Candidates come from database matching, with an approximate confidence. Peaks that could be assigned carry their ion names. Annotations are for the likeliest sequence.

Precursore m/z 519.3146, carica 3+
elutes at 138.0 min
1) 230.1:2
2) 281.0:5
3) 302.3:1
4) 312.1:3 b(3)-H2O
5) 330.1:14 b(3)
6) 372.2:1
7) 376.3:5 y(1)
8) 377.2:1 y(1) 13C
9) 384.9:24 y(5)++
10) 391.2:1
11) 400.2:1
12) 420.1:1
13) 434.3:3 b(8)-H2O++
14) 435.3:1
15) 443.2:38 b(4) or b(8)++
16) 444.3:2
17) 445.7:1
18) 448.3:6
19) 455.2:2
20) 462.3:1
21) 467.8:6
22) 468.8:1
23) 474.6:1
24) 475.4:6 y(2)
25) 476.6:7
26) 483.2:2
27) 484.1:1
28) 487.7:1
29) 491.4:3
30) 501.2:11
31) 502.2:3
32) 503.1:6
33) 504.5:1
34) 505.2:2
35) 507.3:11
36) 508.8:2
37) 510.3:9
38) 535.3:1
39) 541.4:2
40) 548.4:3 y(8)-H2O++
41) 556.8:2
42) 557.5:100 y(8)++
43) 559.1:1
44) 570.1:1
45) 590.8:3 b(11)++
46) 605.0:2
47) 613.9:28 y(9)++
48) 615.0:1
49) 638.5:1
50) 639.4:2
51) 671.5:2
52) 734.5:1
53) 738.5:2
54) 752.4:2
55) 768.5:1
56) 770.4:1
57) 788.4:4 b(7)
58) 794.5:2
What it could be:
1. [Acetyl]-SSILPFTPPVVK[TMT6plex], probability 99%
Mods: acetylation on the N-terminus and a TMT 6/10/11-plex tag on K12
Error: -0.3 ppm
Backbone bonds with an ion: 5 of 11
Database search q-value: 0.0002
Source protein: Mothers against decapentaplegic homolog 2 (SMAD2, Q15796)
Species: Homo sapiens
Observed mass: 1554.922 Da
Stretches of unproven order: S1-I3, P5-T7, P8-V10

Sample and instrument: Organism(s): Homo sapiens. Recorded for this sample: fraction: 17. The peptides come from proteins digested with trypsin. For these measurements the instrument was Orbitrap Fusion Lumos and fragmentation was done by CID. MS2 resolution: low (0.5 m/z tolerance).